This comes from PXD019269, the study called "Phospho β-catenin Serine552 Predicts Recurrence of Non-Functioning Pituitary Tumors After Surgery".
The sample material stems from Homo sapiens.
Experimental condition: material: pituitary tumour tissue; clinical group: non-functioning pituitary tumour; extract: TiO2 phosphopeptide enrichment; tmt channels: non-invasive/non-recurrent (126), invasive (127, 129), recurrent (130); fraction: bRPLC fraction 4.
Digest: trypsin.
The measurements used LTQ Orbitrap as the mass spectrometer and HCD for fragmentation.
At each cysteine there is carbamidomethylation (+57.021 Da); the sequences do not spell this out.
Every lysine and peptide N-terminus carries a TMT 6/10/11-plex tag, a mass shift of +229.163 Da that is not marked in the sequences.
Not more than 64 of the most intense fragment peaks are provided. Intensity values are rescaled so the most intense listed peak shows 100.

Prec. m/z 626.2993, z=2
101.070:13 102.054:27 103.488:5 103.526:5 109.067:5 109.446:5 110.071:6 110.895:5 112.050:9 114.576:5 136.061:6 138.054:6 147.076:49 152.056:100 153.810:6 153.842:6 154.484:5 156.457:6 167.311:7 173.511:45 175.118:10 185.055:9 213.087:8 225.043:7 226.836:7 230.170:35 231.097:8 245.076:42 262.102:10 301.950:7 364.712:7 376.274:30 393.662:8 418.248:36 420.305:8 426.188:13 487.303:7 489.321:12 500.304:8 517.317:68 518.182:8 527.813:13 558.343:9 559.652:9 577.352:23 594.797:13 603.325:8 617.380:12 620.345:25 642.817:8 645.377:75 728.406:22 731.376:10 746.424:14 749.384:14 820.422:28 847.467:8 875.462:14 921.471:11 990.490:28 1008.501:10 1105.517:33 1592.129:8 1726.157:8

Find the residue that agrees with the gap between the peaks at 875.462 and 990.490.
gap=115.028; residue=aspartate (D); residue mass=115.027

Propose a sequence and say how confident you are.
TSVQTEDDQ
How sure: high

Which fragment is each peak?
Imm-Q	101.070
Imm-E	102.054
y1	147.076
intact tag	230.170
y2-NH3	245.076
y2	262.102
b2	418.248
a3	489.321
b3	517.317
a4	617.380
b4	645.377
b5-H2O	728.406
b5	746.424
a6	847.467
b6	875.462
b7	990.490
b8	1105.517

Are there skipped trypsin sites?
No missed cleavages.

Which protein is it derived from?
Catenin alpha-1 (CTNNA1, P35221), residues 654 to 662 (not unique: other genes encoding it, 1).

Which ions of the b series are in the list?
b2, b3, b4, b5, b6, b7 and b8.